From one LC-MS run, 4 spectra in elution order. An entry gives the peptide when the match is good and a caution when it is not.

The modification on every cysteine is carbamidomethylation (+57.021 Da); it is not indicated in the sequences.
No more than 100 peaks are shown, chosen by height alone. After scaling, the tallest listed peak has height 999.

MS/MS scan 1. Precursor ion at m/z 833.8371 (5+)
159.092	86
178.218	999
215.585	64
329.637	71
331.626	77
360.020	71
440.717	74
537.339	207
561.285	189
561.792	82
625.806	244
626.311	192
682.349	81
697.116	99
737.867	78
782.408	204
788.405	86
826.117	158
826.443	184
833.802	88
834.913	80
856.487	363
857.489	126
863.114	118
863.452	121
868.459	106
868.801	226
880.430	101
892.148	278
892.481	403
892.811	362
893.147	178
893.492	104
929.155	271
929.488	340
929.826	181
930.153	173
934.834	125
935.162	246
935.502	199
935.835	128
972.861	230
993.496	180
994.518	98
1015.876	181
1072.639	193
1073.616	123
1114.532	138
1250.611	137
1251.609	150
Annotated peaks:
m/z 856.487: y8
m/z 868.459: y23^3+
m/z 892.148: y24^3+ +A
m/z 934.834: y25^3+ +Q
m/z 880.430: b6
m/z 440.717: b6^2+
m/z 993.496: b7 +I
m/z 561.285: b8^2+ +Q
m/z 1250.611: b9 +E
m/z 625.806: b9^2+
m/z 682.349: b10^2+ +L
m/z 737.867: b11-NH3^2+
m/z 561.792: b8^2+ M+1
m/z 626.311: b9^2+ M+1
m/z 857.489: y8 M+1
m/z 868.801: y23^3+ M+1
m/z 892.481: y24^3+ M+1
m/z 892.811: y24^3+ M+2
m/z 893.147: y24^3+ M+3
m/z 935.162: y25^3+ M+1
m/z 935.502: y25^3+ M+2
m/z 935.835: y25^3+ M+3
m/z 1251.609: b9 M+1
Leading candidate: K[GG]LHEEEIQELQAQIQEQHVQIDVDVSKPDLTAALR - tentative, 60%

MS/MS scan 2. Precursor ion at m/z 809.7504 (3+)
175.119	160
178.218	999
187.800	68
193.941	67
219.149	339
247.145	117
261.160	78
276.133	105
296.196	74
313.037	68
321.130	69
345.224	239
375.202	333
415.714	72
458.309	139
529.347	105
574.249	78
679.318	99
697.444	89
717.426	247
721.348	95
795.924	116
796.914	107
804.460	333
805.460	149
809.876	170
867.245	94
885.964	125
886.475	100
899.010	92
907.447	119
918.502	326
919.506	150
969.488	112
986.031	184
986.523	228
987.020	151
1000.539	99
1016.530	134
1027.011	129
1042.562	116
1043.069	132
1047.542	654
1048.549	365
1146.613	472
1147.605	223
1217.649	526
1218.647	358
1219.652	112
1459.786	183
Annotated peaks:
m/z 175.119: y1 +R
m/z 345.224: y3 +GI
m/z 458.309: y4 +I
m/z 529.347: y5 +A
m/z 717.426: y7 +ST
m/z 804.460: y8 +S
m/z 918.502: y9 +N
m/z 1047.542: y10 +E
m/z 1146.613: y11 +V
m/z 1217.649: y12 +A
m/z 1459.786: y13 +K[GG]
m/z 795.924: y14^2+ +M
m/z 247.145: b2 +VF
m/z 375.202: b3 +Q
m/z 219.149: a2
m/z 276.133: FQ internal
m/z 805.460: y8 M+1
m/z 919.506: y9 M+1
m/z 1048.549: y10 M+1
m/z 1218.647: y12 M+1
m/z 1219.652: y12 M+2
Leading candidate: VFQVEYAMK[GG]AVENSSTAIGIR - firm, 99%

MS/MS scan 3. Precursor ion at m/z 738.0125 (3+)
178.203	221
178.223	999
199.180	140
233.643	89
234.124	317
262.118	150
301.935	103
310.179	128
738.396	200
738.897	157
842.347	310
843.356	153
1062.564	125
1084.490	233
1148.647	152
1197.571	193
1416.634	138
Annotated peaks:
m/z 310.179: y2 +YK
m/z 842.347: y8
m/z 1084.490: y9 +K[GG]
m/z 1197.571: y10 +I
m/z 262.118: b2 +NF
m/z 234.124: a2
m/z 843.356: y8 M+1
Leading candidate: NFATSLYSMIK[GG]GDTSGDYK - good, 90%

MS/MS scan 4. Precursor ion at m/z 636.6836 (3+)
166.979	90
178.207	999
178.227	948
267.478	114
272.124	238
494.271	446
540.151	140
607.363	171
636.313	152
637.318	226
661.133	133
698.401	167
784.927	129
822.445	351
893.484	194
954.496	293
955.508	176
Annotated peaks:
m/z 494.271: y4
m/z 607.363: y5 +L
m/z 822.445: y7 +SQ
m/z 893.484: y8 +A
m/z 272.124: b3 +VGD
Leading candidate: VGDLFQK[GG]LASQLGVYR - good, 90%

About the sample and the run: The sample was obtained from Homo sapiens. Conditions of this sample: strain: HEK293T; material: cells; genotype: mysterin RZ finger mutant (H4509A) overexpression; extract: K-ε-GG ubiquitin remnant peptide enrichment. Digestion of the proteins employed trypsin. The fragmentation method was HCD, and the measurements were made on Orbitrap Fusion Lumos.